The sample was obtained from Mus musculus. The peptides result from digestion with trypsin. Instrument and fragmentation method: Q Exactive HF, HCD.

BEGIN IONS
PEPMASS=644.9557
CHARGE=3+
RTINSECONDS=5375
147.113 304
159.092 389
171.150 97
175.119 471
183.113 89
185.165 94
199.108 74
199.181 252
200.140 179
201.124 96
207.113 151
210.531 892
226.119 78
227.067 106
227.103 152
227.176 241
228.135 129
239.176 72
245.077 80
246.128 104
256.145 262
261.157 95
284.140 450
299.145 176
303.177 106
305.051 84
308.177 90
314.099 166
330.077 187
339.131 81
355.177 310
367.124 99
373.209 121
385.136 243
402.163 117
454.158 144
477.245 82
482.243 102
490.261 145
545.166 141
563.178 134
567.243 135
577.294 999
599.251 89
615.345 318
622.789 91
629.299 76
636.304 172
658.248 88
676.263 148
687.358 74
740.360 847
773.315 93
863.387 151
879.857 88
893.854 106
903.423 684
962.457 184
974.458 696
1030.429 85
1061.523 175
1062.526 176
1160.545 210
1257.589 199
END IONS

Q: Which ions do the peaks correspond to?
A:
- 175.119: y1 +R
- 490.261: y4 +TVD
- 577.294: y5 +S
- 740.360: y6 +Y
- 903.423: y7 +Y
- 974.458: y8 +A
- 1160.545: y9 +W
- 1257.589: y10 +P
- 629.299: y10²⁺
- 245.077: b2 +ED
- 563.178: b5 +SAC(cam)
- 676.263: b6 +I
- 773.315: b7 +P
- 1030.429: b9 +WA
- 227.067: b2-H2O
- 314.099: b3-H2O
- 385.136: b4-H2O
- 545.166: b5-H2O
- 658.248: b6-H2O
- 183.113: internal TV-H2O
- 201.124: internal TV
- 256.145: internal PW-CO
- 284.140: internal PW
- 355.177: internal PWA
- 159.092: Imm-W

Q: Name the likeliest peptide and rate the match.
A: EDSAC(cam)IPWAYYSTVDR
ID confidence: confident, 99%
Also possible: none found

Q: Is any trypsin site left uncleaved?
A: No site was missed.

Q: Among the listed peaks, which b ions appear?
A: b2, b5, b6, b7 and b9.

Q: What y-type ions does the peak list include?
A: y1, y4, y5, y6, y7, y8, y9 and y10.